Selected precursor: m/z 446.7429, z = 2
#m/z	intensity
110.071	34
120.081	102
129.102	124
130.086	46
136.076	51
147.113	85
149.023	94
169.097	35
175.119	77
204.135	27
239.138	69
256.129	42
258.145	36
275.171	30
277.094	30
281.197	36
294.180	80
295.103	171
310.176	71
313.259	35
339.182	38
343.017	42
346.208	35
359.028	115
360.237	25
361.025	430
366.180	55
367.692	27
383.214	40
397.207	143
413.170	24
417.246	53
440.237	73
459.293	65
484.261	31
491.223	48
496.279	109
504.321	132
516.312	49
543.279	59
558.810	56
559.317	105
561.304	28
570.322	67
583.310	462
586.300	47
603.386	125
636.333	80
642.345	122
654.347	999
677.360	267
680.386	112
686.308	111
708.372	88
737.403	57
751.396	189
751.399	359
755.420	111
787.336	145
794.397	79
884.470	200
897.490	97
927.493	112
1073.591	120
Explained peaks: 147.113 (y1), 654.347 (y6), 751.399 (y7), 239.138 (b2), 310.176 (b3), 397.207 (b4), 496.279 (b5), 583.310 (b6), 129.102 (y1-H2O), 130.086 (y1-NH3), 636.333 (y6-H2O), 367.692 (y7-NH3++), 256.129 (int. PAS), 258.145 (int. ASV), 136.076 (imm. Y)
Call: [Formyl]-IPASVSYK [good]
Mods: formylation on the N-terminus | Precursor mass error: +1.2 ppm | Share of listed intensity explained: 39% | Protein match: Chlorophyll a-b binding protein, chloroplastic (LhcI-5, Q75VY6) | Position in protein: 235-242 | Species: Chlamydomonas reinhardtii | Observed mass: 891.471 Da | Order not fixed by the main ion series: none

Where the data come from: The sample was sourced from Chlamydomonas reinhardtii. The sample: material: cells, membrane-enriched pellet; treatment: control (UV-B blocked); time: 16 h; medium: High Salt Medium. Enzyme used for proteolysis: trypsin. Run on Q Exactive HF.